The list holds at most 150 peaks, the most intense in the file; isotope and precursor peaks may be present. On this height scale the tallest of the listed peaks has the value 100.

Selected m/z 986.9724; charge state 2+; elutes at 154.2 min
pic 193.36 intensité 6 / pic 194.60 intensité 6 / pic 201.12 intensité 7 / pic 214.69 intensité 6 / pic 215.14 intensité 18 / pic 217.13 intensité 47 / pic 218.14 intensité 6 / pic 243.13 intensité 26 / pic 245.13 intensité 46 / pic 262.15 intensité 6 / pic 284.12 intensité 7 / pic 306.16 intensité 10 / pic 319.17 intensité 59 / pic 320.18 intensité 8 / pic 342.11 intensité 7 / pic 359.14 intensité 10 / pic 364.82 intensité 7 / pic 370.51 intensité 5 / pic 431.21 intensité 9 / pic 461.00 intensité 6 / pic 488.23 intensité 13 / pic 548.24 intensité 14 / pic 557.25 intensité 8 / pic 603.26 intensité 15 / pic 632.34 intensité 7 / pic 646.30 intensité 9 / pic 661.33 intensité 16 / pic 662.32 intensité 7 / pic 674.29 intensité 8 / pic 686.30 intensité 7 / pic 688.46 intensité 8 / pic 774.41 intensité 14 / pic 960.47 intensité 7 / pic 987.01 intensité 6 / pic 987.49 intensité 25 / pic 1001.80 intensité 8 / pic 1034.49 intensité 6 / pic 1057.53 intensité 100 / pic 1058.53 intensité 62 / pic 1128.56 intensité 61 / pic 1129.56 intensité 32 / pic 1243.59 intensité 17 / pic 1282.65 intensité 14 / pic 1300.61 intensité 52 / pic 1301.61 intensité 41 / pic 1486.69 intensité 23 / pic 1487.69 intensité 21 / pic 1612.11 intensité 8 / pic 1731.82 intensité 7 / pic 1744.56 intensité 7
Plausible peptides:
- IEPFWGDAPGELLNDGSR (0.99)
Modifications: none; Share of listed intensity explained: 81%; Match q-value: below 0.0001; Source protein: magnesium chelatase (bchH-1, Q8KB39); Location: 502-519; Observed mass: 1971.930 Da; Order not fixed by the main ion series: I1-E2, P3-F4, G10-E11, N14-D15, S17-R18
Annotation: 215.14 -> a(2) | 217.13 -> int. PF-CO | 218.14 -> int. PF-CO M+1 | 243.13 -> b(2) | 245.13 -> int. PF | 262.15 -> y(2) | 284.12 -> int. DAP | 319.17 -> y(3) | 320.18 -> y(3) M+1 | 359.14 -> int. WGD | 431.21 -> int. PFW | 488.23 -> int. PFWG | 548.24 -> y(5) | 603.26 -> int. PFWGD | 661.33 -> y(6) | 662.32 -> y(6) M+1 | 674.29 -> int. PFWGDA | 774.41 -> y(7) | 960.47 -> y(9) | 1057.53 -> y(10) | 1058.53 -> y(10) M+1 | 1128.56 -> y(11) | 1129.56 -> y(11) M+1 | 1243.59 -> y(12) | 1300.61 -> y(13) | 1301.61 -> y(13) M+1 | 1486.69 -> y(14) | 1487.69 -> y(14) M+1

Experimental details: Biological source: Chlorobaculum tepidum TLS. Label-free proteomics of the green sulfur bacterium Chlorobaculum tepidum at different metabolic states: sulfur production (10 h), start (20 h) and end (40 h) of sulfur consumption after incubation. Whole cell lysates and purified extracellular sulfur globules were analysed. The sample: material: whole cell lysate; time: 20 hours post incubation. The sample was digested using trypsin. Peptide fragmentation: HCD.